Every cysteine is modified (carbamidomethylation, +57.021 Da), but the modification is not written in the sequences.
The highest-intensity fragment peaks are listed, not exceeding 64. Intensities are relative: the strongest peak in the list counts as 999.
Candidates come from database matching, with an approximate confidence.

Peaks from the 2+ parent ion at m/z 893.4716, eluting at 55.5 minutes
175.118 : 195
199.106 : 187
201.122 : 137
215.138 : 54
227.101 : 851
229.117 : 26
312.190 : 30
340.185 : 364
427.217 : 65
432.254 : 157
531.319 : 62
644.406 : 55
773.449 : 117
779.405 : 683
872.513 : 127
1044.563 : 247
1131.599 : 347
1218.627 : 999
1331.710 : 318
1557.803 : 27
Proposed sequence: EVPELSSGDVEIVSVAR (low); alternatively EVPEISSGDVEIVSVAR (low)
The sequence fits with Ile and with Leu.
Interpreted peaks under the best match:
- y_1, 175.12
- internal-PE-28, 199.11
- a_2, 201.12
- internal-PE, 227.10
- b_2, 229.12
- internal-PEL, 340.19
- internal-PELS, 427.22
- y_4, 432.25
- y_5, 531.32
- y_6, 644.41
- y_7, 773.45
- y_15^2, 779.41
- y_8, 872.51
- y_10, 1044.56
- y_11, 1131.60
- y_12, 1218.63
- y_13, 1331.71
- y_15, 1557.80

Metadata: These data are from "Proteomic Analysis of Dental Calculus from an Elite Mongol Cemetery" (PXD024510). Sample details: organism: Homo sapiens; material: dental calculus (archaeological); extract: SP3 protein extraction, trypsin digest. Proteolysis was carried out with trypsin. Run on Q Exactive.